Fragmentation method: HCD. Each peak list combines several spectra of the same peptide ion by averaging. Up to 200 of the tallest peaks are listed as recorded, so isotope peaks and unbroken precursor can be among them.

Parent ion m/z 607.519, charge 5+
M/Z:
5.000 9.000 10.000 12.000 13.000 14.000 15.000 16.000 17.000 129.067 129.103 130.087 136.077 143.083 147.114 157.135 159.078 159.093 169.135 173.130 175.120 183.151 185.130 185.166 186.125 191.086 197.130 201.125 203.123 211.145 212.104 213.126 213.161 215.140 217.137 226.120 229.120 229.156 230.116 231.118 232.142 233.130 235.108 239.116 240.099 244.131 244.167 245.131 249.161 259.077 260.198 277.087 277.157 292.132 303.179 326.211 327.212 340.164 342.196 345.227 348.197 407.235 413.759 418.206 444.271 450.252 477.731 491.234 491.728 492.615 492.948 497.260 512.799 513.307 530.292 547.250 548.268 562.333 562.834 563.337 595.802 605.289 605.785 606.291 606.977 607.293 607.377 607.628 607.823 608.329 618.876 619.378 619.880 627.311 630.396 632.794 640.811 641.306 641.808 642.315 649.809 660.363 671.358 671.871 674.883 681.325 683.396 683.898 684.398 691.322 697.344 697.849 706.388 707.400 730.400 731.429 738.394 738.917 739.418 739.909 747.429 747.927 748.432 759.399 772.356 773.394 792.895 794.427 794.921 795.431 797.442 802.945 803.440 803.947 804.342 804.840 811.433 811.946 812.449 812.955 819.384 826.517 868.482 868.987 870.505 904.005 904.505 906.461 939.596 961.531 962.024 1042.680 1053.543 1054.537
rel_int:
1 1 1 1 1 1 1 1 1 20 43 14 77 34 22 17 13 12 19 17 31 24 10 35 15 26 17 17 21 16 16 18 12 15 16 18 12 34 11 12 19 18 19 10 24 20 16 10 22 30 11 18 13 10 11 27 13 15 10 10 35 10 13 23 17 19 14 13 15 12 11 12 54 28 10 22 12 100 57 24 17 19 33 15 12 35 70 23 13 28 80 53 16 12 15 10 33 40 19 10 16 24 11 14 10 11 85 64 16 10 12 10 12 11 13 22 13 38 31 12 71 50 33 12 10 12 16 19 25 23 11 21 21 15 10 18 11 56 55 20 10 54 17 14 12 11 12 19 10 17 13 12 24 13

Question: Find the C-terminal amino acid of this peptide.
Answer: The residue is arginine (R).

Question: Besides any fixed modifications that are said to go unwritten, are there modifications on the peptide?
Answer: None to report.

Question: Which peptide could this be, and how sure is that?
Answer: QQHKADQYLDALEQEIVHRAPLFAGR 99%

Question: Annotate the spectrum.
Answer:
* 562.333 = y10++
* 683.396 = y12++
* 618.876 = y11++
* 136.077 = imm. Y
* 747.429 = y13++
* 683.898 = y12++ M+1
* 562.834 = y10++ M+1
* 811.946 = y14++
* 812.449 = y14++ M+1
* 512.799 = y9++
* 619.378 = y11++ M+1
* 747.927 = y13++ M+1
* 641.306 = b11-NH3++
* 738.917 = y13-NH3++
* 185.166 = IV-CO internal
* 748.432 = y13++ M+2
* 640.811 = b11-H2O++
* 605.785 = b10-NH3++
* 739.418 = y13-NH3++ M+1
* 175.120 = y1+
* 513.307 = y9++ M+1
* 240.099 = b2-NH3+
* 183.151 = PL-CO internal
* 563.337 = y10++ M+2
* 731.429 = y7+
* 249.161 = YL-CO internal
* 802.945 = y14-H2O++
* 803.440 = y14-H2O++ M+1
* 129.067 = AG internal
* 812.955 = y14++ M+2
* 605.289 = b10-H2O++
* 450.252 = y4+
* 232.142 = y2+
* 641.808 = b11-NH3++ M+1
* 201.125 = LD-CO internal
* 444.271 = y8++
* 868.482 = y15++
* 157.135 = AL-CO internal
* 961.531 = y17++
* 619.880 = y11++ M+2
* 684.398 = y12++ M+2
* 211.145 = PL internal
* 649.809 = b11++
* 606.291 = b10-NH3++ M+1
* 803.947 = y14-H2O++ M+2
* 491.728 = b8-NH3++
* 868.987 = y15++ M+1
* 962.024 = y17++ M+1
* 491.234 = b8-H2O++
* 277.157 = YL internal
* 213.161 = IV internal
* 548.268 = b9-NH3++
* 904.505 = y16++ M+1
* 697.344 = b12-H2O++
* 739.909 = y13-NH3++ M+2
* 229.120 = LD internal
* 870.505 = y8-NH3+
* 904.005 = y16++
* 303.179 = y3+
* 642.315 = b11-NH3++ M+2
* 239.116 = b2-H2O+
* 691.322 = b6-NH3+
* 674.883 = y12-NH3++
* 185.130 = AL internal
* 342.196 = y9+++
* 697.849 = b12-H2O++ M+1
* 819.384 = b7-NH3+
* 292.132 = QY internal

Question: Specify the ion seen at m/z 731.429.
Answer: Peak at m/z 731.429, assigned y7+: the last 7 residues (APLFAGR), charge 1+.